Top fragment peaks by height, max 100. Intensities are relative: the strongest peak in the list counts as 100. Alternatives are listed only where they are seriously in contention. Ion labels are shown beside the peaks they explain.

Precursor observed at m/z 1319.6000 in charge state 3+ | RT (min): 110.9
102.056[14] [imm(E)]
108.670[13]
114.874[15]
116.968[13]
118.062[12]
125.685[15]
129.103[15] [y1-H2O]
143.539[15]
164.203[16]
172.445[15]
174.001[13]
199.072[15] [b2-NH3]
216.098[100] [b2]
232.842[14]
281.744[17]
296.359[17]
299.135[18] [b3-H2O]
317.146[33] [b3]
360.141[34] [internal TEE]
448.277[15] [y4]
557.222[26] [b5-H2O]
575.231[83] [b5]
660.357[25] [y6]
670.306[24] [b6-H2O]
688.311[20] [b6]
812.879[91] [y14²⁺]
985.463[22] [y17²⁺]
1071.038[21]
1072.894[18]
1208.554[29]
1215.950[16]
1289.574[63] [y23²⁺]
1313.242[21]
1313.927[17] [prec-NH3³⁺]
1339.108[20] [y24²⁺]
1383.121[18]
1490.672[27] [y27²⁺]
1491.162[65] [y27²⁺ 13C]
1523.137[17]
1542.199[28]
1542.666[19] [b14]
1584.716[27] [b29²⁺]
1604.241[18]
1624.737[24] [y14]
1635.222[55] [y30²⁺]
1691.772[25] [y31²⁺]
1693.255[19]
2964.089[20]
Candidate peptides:
1) SQTEEITSTTDSVYTGGTEVM[Oxidation]VPSFC[Carbamidomethyl]KSEEPDSITK - 0.90
Modifications: oxidation on M21 and carbamidomethylation on C26; Intensity explained: 69%; Backbone bonds with an ion: 13 of 35; Protein: E3 SUMO-protein ligase RanBP2 (RANBP2, P49792); Position in protein: 2766-2801; Measured neutral mass: 3955.778 Da; Residues whose order the peaks leave open: S1-Q2, T7-T9, T10-S12, T15-E19, V20-V22, P23-E29, P31-D32, S33-K36

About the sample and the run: The specimen is from Homo sapiens. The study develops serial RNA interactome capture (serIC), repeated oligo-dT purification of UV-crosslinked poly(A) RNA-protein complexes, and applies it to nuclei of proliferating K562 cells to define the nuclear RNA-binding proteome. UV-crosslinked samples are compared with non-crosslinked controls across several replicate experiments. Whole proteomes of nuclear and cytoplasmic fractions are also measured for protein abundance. Sample details: strain: K562; material: nuclear fraction; extract: total protein; method: nanoLC-MS/MS Q Exactive Plus, data-dependent. Digestion: trypsin. Dissociation method: HCD.